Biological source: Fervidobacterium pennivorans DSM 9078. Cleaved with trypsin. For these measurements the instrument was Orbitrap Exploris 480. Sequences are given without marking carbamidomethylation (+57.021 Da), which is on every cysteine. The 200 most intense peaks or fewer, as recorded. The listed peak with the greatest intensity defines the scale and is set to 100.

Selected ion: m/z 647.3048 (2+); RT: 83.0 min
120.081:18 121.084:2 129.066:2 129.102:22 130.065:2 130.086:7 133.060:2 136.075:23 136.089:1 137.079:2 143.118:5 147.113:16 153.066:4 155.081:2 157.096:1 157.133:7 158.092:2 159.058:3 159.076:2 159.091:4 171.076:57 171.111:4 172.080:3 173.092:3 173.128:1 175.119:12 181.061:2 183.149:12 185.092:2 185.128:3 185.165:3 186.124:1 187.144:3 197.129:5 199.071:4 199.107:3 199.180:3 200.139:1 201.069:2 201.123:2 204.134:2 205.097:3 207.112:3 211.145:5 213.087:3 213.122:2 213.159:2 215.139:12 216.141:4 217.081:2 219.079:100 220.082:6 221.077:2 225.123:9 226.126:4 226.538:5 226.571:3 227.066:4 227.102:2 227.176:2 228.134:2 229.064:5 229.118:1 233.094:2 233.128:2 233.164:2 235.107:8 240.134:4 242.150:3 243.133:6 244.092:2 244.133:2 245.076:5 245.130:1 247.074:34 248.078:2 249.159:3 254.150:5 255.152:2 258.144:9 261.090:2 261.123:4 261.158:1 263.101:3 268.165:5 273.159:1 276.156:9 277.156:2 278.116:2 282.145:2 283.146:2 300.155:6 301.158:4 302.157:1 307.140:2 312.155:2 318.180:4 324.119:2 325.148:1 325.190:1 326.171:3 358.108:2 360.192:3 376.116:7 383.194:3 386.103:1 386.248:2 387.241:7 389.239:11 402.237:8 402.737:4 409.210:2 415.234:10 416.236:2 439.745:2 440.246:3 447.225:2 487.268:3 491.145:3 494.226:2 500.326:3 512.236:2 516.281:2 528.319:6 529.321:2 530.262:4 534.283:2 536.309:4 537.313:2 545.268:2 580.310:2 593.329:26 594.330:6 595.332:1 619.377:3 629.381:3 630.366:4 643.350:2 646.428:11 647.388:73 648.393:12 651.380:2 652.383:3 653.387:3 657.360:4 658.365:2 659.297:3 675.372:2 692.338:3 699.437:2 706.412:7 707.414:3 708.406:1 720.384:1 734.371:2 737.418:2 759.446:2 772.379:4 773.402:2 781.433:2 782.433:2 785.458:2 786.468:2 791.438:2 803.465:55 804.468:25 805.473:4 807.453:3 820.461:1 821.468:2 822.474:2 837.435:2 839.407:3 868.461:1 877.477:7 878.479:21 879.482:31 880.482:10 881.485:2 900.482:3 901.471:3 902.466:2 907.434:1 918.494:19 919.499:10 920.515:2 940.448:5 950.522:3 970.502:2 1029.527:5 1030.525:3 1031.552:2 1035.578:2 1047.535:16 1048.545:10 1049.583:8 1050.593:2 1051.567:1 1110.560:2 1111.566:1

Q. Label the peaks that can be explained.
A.
m/z 147.113: y1 +K
m/z 276.156: y2 +E
m/z 389.239: y3 +I
m/z 536.309: y4 +F
m/z 593.329: y5 +G
m/z 706.412: y6 +I
m/z 803.465: y7 +P
m/z 402.237: y7^2+
m/z 918.494: y8 +D
m/z 1047.535: y9 +E
m/z 247.074: b2 +DM
m/z 376.116: b3 +E
m/z 491.145: b4 +D
m/z 129.102: y1-H2O
m/z 130.086: y1-NH3
m/z 258.144: y2-H2O
m/z 785.458: y7-H2O
m/z 900.482: y8-H2O
m/z 901.471: y8-NH3
m/z 1029.527: y9-H2O
m/z 229.064: b2-H2O
m/z 358.108: b3-H2O
m/z 219.079: a2
m/z 143.118: internal IG-CO
m/z 171.111: internal IG
m/z 183.149: internal PI-CO
m/z 185.092: internal DP-CO
m/z 205.097: internal GF
m/z 211.145: internal PI
m/z 213.087: internal DP
m/z 215.139: internal IE-CO
m/z 217.081: internal ED-CO
m/z 225.123: internal IE-H2O
m/z 227.066: internal ED-H2O
m/z 233.094: internal ME-CO
m/z 233.164: internal FI-CO
m/z 243.133: internal IE
m/z 245.076: internal ED
m/z 261.090: internal ME
m/z 261.158: internal FI
m/z 268.165: internal PIG
m/z 318.180: internal IGF
m/z 326.171: internal DPI
m/z 383.194: internal DPIG
m/z 415.234: internal PIGF
m/z 447.225: internal GFIE
m/z 528.319: internal PIGFI
m/z 657.360: internal PIGFIE
m/z 120.081: Imm-F
m/z 121.084: Imm-F isotope
m/z 216.141: internal IE-CO isotope
m/z 220.082: a2 isotope
m/z 248.078: b2 isotope
m/z 402.737: y7^2+ isotope
m/z 416.236: internal PIGF isotope
m/z 529.321: internal PIGFI isotope
m/z 537.313: y4 isotope
m/z 594.330: y5 isotope
m/z 595.332: y5 2nd isotope
m/z 658.365: internal PIGFIE isotope
m/z 707.414: y6 isotope
m/z 786.468: y7-H2O isotope
m/z 804.468: y7 isotope
m/z 805.473: y7 2nd isotope
m/z 919.499: y8 isotope
m/z 1030.525: y9-H2O isotope
m/z 1048.545: y9 isotope

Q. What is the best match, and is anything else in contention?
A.
  DMEDPIGFIEK 99%